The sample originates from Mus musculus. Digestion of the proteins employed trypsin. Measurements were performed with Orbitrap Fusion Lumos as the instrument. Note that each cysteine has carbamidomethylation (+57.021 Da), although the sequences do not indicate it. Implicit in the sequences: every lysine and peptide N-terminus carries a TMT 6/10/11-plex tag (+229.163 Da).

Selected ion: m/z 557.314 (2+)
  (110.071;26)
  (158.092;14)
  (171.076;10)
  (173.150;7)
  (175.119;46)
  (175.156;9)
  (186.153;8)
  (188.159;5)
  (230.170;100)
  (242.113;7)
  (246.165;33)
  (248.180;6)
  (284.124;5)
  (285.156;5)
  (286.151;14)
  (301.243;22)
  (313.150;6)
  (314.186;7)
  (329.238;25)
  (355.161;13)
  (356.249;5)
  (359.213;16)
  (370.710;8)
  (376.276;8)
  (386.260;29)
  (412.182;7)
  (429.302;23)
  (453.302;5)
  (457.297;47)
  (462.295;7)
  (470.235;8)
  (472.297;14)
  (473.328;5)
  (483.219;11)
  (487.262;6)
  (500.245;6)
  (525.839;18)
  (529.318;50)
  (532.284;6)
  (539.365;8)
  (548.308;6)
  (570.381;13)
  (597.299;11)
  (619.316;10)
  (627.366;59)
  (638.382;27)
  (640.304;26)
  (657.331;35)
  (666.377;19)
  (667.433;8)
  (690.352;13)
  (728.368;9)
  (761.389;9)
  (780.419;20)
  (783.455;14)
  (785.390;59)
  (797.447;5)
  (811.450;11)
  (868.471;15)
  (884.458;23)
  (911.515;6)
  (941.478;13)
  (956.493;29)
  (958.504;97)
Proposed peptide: VGAP(ox)GP(ox)AGAR - 75% / anything else - 25%
Marked peaks:
158.092	y1-NH3
175.119	y1
230.170	tag ion
242.113	internal GAP(ox)
284.124	internal P(ox)GP(ox)
286.151	y3-NH3
301.243	a1
313.150	internal P(ox)AGA
329.238	b1
355.161	internal AP(ox)GP(ox)
386.260	b2
412.182	internal P(ox)GP(ox)AG
429.302	a3
457.297	b3
470.235	y5-NH3
483.219	internal P(ox)GP(ox)AGA
487.262	y5
548.308	precursor-H2O²⁺
627.366	b5
640.304	y7-NH3
657.331	y7
728.368	y8
783.455	a7
785.390	y9
811.450	b7
868.471	b8